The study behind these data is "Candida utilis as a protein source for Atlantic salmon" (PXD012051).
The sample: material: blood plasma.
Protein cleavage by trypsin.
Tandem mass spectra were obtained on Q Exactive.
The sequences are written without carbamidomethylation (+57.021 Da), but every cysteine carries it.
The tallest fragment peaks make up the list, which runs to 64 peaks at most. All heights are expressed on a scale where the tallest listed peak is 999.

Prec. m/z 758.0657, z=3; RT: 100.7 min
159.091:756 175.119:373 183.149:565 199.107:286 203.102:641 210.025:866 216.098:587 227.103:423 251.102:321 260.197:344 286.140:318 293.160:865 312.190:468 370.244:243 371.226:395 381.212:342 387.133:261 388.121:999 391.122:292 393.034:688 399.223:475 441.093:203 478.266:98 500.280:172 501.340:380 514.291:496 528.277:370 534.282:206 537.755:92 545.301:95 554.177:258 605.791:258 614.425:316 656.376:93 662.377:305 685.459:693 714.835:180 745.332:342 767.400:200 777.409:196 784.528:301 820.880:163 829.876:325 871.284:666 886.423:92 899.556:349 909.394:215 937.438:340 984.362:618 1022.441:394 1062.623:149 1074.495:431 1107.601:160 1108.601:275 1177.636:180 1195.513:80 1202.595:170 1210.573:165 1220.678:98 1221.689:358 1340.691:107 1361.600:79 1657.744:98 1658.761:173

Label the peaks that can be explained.
y2 +LK (260.197), y4 +IQ (501.340), y5 +L (614.425), y6 +A (685.459), y7 +V (784.528), y8 +D (899.556), y9 +Y (1062.623), y10 +D (1177.636), y11 +Y (1340.691), b5 (528.277), b6 +K (656.376), b10 (1210.573), b10 2+ (605.791), b14 (1658.761), b14 2+ (829.876), b15 2+ +L (886.423), y3-H2O (370.244), y3-NH3 (371.226), b7-H2O (767.400), b14-H2O 2+ (820.880), a5 (500.280), int. DGI (286.140), int. DVAL (399.223)

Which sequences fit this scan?
KNDGIKEFYDYDVALIQLK
Confidence in the match: near certain, 99%

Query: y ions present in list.
y2, y4, y5, y6, y7, y8, y9, y10 and y11.

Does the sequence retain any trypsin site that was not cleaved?
Cleavage did not occur after K1 and K6; the total is 2.

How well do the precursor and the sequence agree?
Error -1.5 ppm vs. calculated m/z 758.0668.